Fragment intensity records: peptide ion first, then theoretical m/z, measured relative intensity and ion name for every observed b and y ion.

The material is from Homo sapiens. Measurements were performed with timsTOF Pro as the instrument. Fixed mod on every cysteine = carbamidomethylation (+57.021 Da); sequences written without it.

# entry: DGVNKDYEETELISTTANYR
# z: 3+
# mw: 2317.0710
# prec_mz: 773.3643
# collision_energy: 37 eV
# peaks
272.124  24 [b3]
514.262  50 [b5]
523.262  23 [y4]
525.722  34 [b9++]
624.310  22 [y5]
640.768  12 [b11++]
697.310  20 [b12++]
725.358  32 [y6]
792.352  12 [b7]
812.390  100 [y7]
921.395  41 [b8]
925.474  24 [y8]
1038.558  10 [y9]
1050.438  5 [b9]
1151.485  5 [b10]
1280.528  8 [b11]
1393.612  11 [b12]
END

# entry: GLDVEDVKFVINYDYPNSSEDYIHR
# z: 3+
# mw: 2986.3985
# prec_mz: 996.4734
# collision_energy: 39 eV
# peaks
425.262  49 [y3]
428.724  6 [b8++]
502.258  72 [b9++]
514.251  55 [b5]
609.281  63 [y10++]
629.278  41 [b6]
690.813  71 [y11++]
728.346  67 [b7]
748.326  47 [y12++]
804.401  39 [b14++]
832.395  35 [y6]
885.933  77 [b15++]
919.427  7 [y7]
943.421  63 [y15++]
991.481  100 [b17++]
1006.459  37 [y8]
1130.537  48 [y18++]
1200.547  75 [b21++]
1217.555  18 [y10]
1302.106  32 [y21++]
1607.795  6 [b14]
END

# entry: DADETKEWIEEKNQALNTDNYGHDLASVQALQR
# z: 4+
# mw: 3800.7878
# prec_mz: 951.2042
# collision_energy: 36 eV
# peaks
615.357  54 [y5]
647.847  100 [y12++]
794.860  67 [b13++]
801.458  42 [y7]
872.495  54 [y8]
951.459  86 [y17++]
985.579  88 [y9]
1100.606  33 [y10]
1501.176  7 [b26++]
END

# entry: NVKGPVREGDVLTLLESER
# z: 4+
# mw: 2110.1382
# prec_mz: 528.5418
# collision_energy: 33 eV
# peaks
391.194  41 [y3]
520.236  41 [y4]
526.778  69 [b10++]
576.312  58 [b11++]
633.320  100 [y5]
746.404  45 [y6]
847.452  38 [y7]
1052.548  36 [b10]
END

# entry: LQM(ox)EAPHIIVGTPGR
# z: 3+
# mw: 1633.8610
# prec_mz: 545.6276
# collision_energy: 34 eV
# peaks
389.185  85 [b3]
430.241  36 [y4]
475.283  75 [y9++]
487.262  79 [y5]
523.809  100 [y10++]
586.331  94 [y6]
699.415  74 [y7]
812.499  73 [y8]
823.377  33 [b7]
949.558  20 [y9]
1046.611  42 [y10]
END

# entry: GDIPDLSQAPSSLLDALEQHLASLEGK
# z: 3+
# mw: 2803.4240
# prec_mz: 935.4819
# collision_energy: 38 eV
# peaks
498.219  64 [b5]
611.304  45 [b6]
612.833  29 [y11++]
648.351  85 [y12++]
698.336  54 [b7]
826.394  41 [b8]
854.473  51 [y8]
862.465  34 [y16++]
897.431  61 [b9]
905.981  43 [y17++]
954.507  63 [y18++]
990.026  50 [y19++]
1044.516  51 [b20++]
1054.055  52 [y20++]
1097.571  100 [y21++]
1154.113  52 [y22++]
1211.627  47 [y23++]
1224.658  16 [y11]
1260.153  51 [y24++]
END

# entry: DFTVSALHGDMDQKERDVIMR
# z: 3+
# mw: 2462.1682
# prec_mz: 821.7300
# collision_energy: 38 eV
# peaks
364.150  63 [b3]
463.219  51 [b4]
550.251  84 [b5]
587.822  50 [y9++]
621.288  47 [b6]
633.339  59 [y5]
734.372  51 [b7]
865.409  42 [y14++]
871.431  43 [b8]
921.951  73 [y15++]
957.470  100 [y16++]
1000.986  45 [y17++]
1043.479  57 [b10]
1050.520  78 [y18++]
1101.044  25 [y19++]
END

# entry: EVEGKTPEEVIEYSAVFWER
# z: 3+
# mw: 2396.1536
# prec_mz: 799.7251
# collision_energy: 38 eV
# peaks
371.193  22 [b7++]
490.241  33 [y3]
500.235  100 [b9++]
543.277  43 [b5]
549.769  56 [b10++]
637.309  62 [y4]
644.325  73 [b6]
736.378  69 [y5]
741.378  55 [b7]
752.364  62 [b13++]
807.415  80 [y6]
870.420  82 [b8]
894.447  37 [y7]
991.997  65 [y16++]
999.463  57 [b9]
1057.510  24 [y8]
1085.029  88 [y18++]
1098.531  49 [b10]
1186.553  38 [y9]
1211.615  35 [b11]
1299.637  46 [y10]
1340.658  37 [b12]
END

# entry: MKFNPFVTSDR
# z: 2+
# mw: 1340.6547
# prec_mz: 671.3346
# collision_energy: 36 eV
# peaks
260.143  19 [b2]
377.178  13 [y3]
407.211  35 [b3]
478.226  16 [y4]
521.254  24 [b4]
577.294  13 [y5]
724.362  21 [y6]
765.375  19 [b6]
821.415  100 [y7]
864.444  7 [b7]
935.458  27 [y8]
965.491  7 [b8]
1082.526  30 [y9]
1210.621  6 [y10]
END

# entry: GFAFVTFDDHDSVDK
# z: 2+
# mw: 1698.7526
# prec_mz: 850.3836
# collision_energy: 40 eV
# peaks
276.134  80 [b3]
423.203  56 [b4]
448.240  67 [y4]
522.271  54 [b5]
623.319  51 [b6]
815.353  44 [y7]
930.380  21 [y8]
1178.496  40 [y10]
1277.564  100 [y11]
END

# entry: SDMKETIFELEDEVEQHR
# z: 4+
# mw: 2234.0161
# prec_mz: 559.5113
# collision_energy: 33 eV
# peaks
312.178  36 [y2]
440.236  100 [y3]
521.233  87 [y8++]
569.279  18 [y4]
577.775  10 [y9++]
642.297  55 [y10++]
668.347  61 [y5]
692.292  31 [b6]
797.390  30 [y6]
805.376  67 [b7]
887.418  56 [y14++]
912.417  59 [y7]
952.444  53 [b8]
1041.460  7 [y8]
1081.487  28 [b9]
1154.544  16 [y9]
END

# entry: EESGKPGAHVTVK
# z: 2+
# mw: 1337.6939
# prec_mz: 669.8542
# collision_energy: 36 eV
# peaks
347.229  100 [y3]
446.297  56 [y4]
531.241  68 [b5]
583.356  37 [y5]
654.393  27 [y6]
711.415  79 [y7]
808.468  66 [y8]
893.411  49 [b9]
993.584  20 [y10]
END

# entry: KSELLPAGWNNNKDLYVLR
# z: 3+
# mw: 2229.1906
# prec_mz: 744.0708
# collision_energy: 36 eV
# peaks
288.203  52 [y2]
491.771  42 [b9++]
567.817  28 [y9++]
571.345  39 [b5]
662.836  37 [b12++]
663.419  29 [y5]
717.878  19 [y11++]
739.435  4 [b7]
778.446  19 [y6]
781.907  9 [y13++]
830.434  100 [y14++]
886.976  41 [y15++]
906.541  17 [y7]
1051.555  20 [y18++]
1134.627  18 [y9]
END